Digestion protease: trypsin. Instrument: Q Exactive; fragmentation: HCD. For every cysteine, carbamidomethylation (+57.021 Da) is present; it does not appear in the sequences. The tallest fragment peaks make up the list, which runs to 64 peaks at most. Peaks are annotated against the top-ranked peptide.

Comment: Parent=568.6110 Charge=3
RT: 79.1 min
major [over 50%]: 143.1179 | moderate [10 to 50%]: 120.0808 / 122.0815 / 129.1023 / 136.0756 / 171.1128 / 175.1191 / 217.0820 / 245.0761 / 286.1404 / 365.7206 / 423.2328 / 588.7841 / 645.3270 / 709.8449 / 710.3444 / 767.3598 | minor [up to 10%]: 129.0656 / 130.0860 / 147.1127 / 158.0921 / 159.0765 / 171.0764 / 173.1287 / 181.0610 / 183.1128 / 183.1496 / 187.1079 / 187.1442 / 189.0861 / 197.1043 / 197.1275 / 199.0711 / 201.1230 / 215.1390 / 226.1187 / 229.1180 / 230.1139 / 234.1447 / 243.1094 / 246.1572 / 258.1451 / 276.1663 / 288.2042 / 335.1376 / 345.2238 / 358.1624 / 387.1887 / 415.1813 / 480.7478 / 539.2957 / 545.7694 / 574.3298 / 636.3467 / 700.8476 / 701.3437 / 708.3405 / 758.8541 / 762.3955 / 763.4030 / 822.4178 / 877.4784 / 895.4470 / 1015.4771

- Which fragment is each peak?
  - a2, 143.1179
- y1-NH3, 158.0921
- b2, 171.1128
- LS-CO internal, 173.1287
- y1, 175.1191
- LS-H2O internal, 183.1128
- SE-CO internal, 189.0861
- SE-H2O internal, 199.0711
- LS internal, 201.1230
- SE internal, 217.0820
- LD internal, 229.1180
- QT internal, 230.1139
- DE internal, 245.0761
- y2, 246.1572
- a3, 258.1451
- b3, 286.1404
- y3, 345.2238
- LDE internal, 358.1624
- y6²⁺, 365.7206
- a4, 387.1887
- b4, 415.1813
- y7²⁺, 423.2328
- y8²⁺, 480.7478
- y5, 574.3298
- y10²⁺, 588.7841
- y11²⁺, 645.3270
- y12-H2O²⁺, 700.8476
- y12-NH3²⁺, 701.3437
- y12²⁺, 709.8449
- y12²⁺ 13C, 710.3444
- y13-NH3²⁺, 758.8541
- y13²⁺, 767.3598

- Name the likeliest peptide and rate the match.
  1. GLDELSEDDRQTVAR	high, 99%